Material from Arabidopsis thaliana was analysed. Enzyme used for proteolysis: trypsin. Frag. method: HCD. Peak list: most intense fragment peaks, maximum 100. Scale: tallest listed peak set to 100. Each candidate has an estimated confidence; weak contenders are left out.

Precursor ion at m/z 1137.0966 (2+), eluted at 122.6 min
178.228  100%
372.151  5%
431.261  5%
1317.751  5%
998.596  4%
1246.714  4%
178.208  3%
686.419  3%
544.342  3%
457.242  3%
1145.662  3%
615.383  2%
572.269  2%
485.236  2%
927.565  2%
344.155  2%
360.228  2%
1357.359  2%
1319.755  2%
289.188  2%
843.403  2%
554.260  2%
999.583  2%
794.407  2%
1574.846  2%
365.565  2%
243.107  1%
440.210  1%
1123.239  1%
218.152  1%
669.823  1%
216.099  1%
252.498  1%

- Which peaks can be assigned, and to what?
  218.152 y2, 289.188 y3, 360.228 y4, 431.261 y5, 544.342 y6, 615.383 y7, 686.419 y8, 927.565 y10, 998.596 y11, 1145.662 y12, 1246.714 y13, 1317.751 y14, 243.107 b4, 372.151 b5, 485.236 b6, 572.269 b7, 554.260 b7-H2O, 344.155 a5, 457.242 a6

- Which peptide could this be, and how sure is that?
  AGGGEISQQQATFAQIAAIAAAAK [99%]